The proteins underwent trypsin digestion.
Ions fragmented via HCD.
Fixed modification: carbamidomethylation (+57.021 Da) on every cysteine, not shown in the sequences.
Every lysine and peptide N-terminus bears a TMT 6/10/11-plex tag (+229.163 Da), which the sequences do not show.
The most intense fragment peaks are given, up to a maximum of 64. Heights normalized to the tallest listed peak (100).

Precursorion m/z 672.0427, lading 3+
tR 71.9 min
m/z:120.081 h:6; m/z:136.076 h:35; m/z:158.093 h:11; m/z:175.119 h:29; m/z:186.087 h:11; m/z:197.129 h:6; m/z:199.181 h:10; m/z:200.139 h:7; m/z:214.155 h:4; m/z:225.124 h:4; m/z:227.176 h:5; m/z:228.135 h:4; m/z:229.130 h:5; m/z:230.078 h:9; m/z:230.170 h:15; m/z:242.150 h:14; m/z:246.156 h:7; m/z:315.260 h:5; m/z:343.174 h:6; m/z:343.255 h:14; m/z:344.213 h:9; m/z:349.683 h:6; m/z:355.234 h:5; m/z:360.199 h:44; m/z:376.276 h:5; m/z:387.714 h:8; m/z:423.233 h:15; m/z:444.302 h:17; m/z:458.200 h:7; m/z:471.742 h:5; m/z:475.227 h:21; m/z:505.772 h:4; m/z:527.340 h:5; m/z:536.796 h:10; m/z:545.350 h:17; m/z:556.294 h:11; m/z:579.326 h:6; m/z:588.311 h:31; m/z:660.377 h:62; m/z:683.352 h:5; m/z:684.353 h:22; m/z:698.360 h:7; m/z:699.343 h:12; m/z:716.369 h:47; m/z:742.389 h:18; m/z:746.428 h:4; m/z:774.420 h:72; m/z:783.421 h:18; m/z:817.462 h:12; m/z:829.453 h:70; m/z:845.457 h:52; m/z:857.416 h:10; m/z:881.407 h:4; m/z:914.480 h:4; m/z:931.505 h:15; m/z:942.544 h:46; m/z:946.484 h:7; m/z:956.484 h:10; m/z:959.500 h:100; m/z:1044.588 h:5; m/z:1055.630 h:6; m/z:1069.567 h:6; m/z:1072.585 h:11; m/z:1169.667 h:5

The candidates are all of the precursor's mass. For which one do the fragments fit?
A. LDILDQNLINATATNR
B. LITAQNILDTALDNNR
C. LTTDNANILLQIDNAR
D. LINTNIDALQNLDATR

C - LTTDNANILLQIDNAR.

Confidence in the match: almost certain, 99%
Peak identities: y(1)-NH3 at 158.093 | y(1) at 175.119 | NA internal at 186.087 | IL-CO internal at 199.181 | NI-CO internal at 200.139 | LQ-CO internal at 214.155 | IL internal at 227.176 | NI internal at 228.135 | y(2)-NH3 at 229.130 | DN internal at 230.078 | intact tag at 230.170 | LQ internal at 242.150 | y(2) at 246.156 | a(1) at 315.260 | y(3)-NH3 at 343.174 | b(1) at 343.255 | y(6)-H2O²⁺ at 349.683 | LLQ internal at 355.234 | y(3) at 360.199 | b(2) at 444.302 | y(4)-NH3 at 458.200 | y(4) at 475.227 | b(3)-H2O at 527.340 | b(3) at 545.350 | y(5) at 588.311 | b(4) at 660.377 | y(6)-H2O at 698.360 | y(6)-NH3 at 699.343 | y(6) at 716.369 | a(5) at 746.428 | b(5) at 774.420 | a(6) at 817.462 | y(7) at 829.453 | b(6) at 845.457 | a(7) at 931.505 | y(8) at 942.544 | b(7) at 959.500 | a(8) at 1044.588 | y(9) at 1055.630 | b(8) at 1072.585 | y(10) at 1169.667